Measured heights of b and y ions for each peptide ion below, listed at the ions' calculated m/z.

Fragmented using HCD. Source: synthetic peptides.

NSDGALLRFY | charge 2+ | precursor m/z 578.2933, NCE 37
182.081 9 y1
202.082 27 b2
317.109 6 b3
329.150 11 y2
374.131 3 b4
445.168 2 b5
485.251 28 y3
598.335 54 y4
711.419 64 y5
782.456 21 y6
827.437 3 b8
839.477 100 y7
954.504 56 y8
1041.536 13 y9

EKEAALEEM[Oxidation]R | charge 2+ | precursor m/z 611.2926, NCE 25
175.119 5 y1
258.145 20 b2
322.154 19 y2
387.187 40 b3
451.197 19 y3
458.225 17 b4
482.724 1 y8 2+
529.262 16 b5
546.771 40 y9 2+
580.240 51 y4
642.346 12 b6
693.324 64 y5
764.361 60 y6
771.388 19 b7
835.398 68 y7
900.431 28 b8
964.440 100 y8
1047.466 3 b9

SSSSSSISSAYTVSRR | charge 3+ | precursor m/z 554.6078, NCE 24
175.071 26 b2
175.119 3 y1
349.135 2 b4
470.254 2 y8 2+
513.770 9 y9 2+
570.312 10 y10 2+
613.828 26 y11 2+
657.344 40 y12 2+
700.860 55 y13 2+
744.376 100 y14 2+
787.892 8 y15 2+